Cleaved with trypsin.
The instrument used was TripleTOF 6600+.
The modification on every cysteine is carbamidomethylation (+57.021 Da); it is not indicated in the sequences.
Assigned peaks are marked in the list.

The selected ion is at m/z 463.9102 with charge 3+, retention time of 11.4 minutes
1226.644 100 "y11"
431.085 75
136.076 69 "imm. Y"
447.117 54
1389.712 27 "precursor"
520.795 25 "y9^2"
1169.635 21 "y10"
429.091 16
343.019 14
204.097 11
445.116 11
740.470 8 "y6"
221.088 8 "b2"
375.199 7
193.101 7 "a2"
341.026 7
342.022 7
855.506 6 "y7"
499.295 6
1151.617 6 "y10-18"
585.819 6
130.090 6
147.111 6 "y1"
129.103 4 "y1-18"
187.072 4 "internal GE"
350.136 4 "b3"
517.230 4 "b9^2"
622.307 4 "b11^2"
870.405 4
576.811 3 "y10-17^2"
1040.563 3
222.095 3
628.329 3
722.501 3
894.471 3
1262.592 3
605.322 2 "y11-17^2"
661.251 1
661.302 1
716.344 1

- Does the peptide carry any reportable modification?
  None to report.

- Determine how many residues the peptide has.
  12 residues in total.

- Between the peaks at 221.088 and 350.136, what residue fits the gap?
  The gap equals 129.048 and corresponds to glutamate (E), which has a residue mass of 129.043.

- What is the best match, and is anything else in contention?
  YGENADNLRPIK - high

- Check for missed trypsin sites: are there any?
  None were missed.

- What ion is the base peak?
  m/z 1226.644 is identified as y11, representing the last 11 residues (GENADNLRPIK), charge 1+.

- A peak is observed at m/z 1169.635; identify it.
  What appears at m/z 1169.635 is y10, namely the last 10 residues (ENADNLRPIK), charge 1+.

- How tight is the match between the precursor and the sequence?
  The theoretical m/z is 463.9089, which gives an error of +2.8 ppm.